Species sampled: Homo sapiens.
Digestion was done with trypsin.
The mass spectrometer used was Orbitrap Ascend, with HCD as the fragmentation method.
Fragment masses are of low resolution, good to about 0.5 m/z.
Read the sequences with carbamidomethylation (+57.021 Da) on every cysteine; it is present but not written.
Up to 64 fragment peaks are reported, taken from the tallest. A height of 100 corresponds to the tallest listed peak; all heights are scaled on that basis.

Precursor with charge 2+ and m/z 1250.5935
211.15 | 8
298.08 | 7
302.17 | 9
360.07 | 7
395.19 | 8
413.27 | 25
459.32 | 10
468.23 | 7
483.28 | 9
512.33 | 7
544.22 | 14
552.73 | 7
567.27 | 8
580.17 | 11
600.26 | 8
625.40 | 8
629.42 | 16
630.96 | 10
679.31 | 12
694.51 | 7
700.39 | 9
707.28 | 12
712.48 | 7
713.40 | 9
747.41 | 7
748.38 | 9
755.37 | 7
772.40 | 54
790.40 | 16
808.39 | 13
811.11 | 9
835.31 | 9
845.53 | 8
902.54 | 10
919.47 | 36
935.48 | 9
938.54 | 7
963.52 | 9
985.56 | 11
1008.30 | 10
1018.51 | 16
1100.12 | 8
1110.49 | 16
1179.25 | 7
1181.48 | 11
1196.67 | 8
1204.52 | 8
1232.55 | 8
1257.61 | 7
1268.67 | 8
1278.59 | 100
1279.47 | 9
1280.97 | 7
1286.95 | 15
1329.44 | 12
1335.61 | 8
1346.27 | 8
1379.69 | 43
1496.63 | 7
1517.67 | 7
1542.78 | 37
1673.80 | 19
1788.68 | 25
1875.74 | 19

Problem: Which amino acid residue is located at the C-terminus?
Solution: R, that is, arginine.

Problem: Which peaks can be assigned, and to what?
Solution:
y4	459.32
y7	772.40
y8	919.47
y9	1018.51
y10	1181.48
y11	1278.59
y12	1379.69
y13	1542.78
y14	1673.80
y15	1788.68
y16	1875.74
y16 2+	938.54
y19 2+	1100.12
b2	302.17
b4	512.33
b5	625.40
b6	712.48
y7-NH3	755.37
y11-H2O 2+	630.96
b6-H2O	694.51
b10-H2O	1204.52
y11 iso1	1279.47

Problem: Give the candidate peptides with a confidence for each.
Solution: WDLPLSDMYTPYVFPSENGLR
Est. probability: 0.99

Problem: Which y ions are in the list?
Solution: y4, y7, y8, y9, y10, y11, y12, y13, y14, y15, y16 and y19.